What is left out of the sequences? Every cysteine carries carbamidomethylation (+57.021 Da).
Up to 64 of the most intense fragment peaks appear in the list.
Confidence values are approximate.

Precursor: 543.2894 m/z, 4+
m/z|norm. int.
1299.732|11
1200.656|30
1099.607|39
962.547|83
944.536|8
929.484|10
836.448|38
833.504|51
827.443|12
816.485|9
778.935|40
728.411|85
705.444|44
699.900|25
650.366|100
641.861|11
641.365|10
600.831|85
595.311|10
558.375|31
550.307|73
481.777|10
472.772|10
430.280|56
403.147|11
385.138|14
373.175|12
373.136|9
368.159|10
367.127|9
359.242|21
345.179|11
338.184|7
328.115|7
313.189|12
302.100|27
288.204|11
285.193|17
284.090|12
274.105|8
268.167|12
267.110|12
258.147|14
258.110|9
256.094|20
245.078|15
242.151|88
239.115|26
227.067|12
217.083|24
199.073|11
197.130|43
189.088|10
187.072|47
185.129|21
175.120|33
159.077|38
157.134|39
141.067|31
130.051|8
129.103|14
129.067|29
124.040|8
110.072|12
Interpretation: GALAGEDTGVVTHEQFKAALR
Probability correct: 99%
Chemical formula: C94H152N28O31
Calculated mass: 2169.1178 Da
Error: +4.9 ppm
Matched intensity: 92%
Bonds covered: 18 of 20
Observed mass: 2169.128 Da
Stretches of unproven order: G1-A2, G5-E6
Fragment assignments: 110.072 is imm. H; 129.067 is b2; 141.067 is int. TG-H2O; 157.134 is int. AL-CO; 159.077 is int. TG; 175.120 is y1; 185.129 is int. AL; 187.072 is int. GE; 189.088 is int. DT-CO; 199.073 is int. DT-H2O; 217.083 is int. DT; 227.067 is int. ED-H2O; 239.115 is int. TH; 242.151 is b3; 245.078 is int. ED; 256.094 is int. DTG-H2O; 258.110 is int. EQ; 258.147 is int. TGV; 267.110 is int. HE; 274.105 is int. DTG; 284.090 is int. GED-H2O; 285.193 is a4; 288.204 is y2; 302.100 is int. GED; 313.189 is b4; 338.184 is int. VTH; 359.242 is y3; 368.159 is int. THE; 373.136 is int. AGED; 373.175 is int. DTGV; 403.147 is int. GEDT; 430.280 is y4; 472.772 is y8-H2O++; 481.777 is y8++; 550.307 is y9++; 558.375 is y5; 600.831 is y10++; 641.365 is y11-H2O++; 641.861 is y11-H2O++ M+1; 650.366 is y11++; 699.900 is y12++; 705.444 is y6; 728.411 is y13++; 778.935 is y14++; 816.485 is y7-NH3; 827.443 is y15-H2O++; 833.504 is y7; 836.448 is y15++; 929.484 is y17++; 944.536 is y8-H2O; 962.547 is y8; 1099.607 is y9; 1200.656 is y10; 1299.732 is y11

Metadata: Sample source (organism): Homo sapiens. Cleaved with trypsin. MS/MS fragmentation: HCD.